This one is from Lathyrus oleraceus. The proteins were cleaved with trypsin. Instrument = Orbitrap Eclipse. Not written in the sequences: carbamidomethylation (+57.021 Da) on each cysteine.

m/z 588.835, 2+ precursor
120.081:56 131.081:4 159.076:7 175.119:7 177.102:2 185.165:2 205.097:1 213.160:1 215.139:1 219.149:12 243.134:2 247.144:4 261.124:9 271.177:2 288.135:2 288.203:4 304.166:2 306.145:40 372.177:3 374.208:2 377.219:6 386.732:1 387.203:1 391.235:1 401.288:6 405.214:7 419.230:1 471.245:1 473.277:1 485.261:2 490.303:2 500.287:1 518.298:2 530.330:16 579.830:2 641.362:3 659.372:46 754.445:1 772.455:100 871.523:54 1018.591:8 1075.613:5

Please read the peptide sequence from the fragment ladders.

The neutral mass is 1175.655 Da for the 2+ precursor at m/z 588.835.

y series read C-terminus first; origin at water plus a proton (19.018):
y1 175.119: +156.101 = R
y2 288.203: +113.084 = L/I
y3 401.288: +113.085 = L/I
y4 530.330: +129.042 = E
y5 659.372: +129.042 = E
y6 772.455: +113.083 = L/I
y7 871.523: +99.068 = V
y8 1018.591: +147.068 = F
y9 1075.613: +57.022 = G
Interval from the last y ion to the full peptide (MH+): 101.05 = T

b series (read from the N-terminus; start 1.007, a proton):
b2 159.076: +158.069 = a gap that fits A + S, or G + T (order open)
b3 306.145: +147.069 = F
b4 405.214: +99.069 = V
b5 518.298: +113.084 = L/I

TGFVLEEILR matches; calculated mass 1175.655 Da. The mass differences alone cannot distinguish L from I.

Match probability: 99%
Annotation:
ion	m/z
imm. F	120.081
a2	131.081
b2	159.076
y1	175.119
int(GF-CO)	177.102
int(VL-CO)	185.165
int(GF)	205.097
int(VL)	213.160
int(LE-CO)	215.139
int(FV-CO)	219.149
int(LE)	243.134
int(FV)	247.144
y2-NH3	271.177
b3-H2O	288.135
y2	288.203
int(GFV)	304.166
b3	306.145
int(LEE)	372.177
a4	377.219
y6²⁺	386.732
b4-H2O	387.203
y3	401.288
b4	405.214
int(VLEE)	471.245
int(LEEI)	485.261
a5	490.303
b5-H2O	500.287
b5	518.298
y4	530.330
precursor-H2O²⁺	579.830
y5-H2O	641.362
y5	659.372
y6-H2O	754.445
y6	772.455
y7	871.523
y8	1018.591
y9	1075.613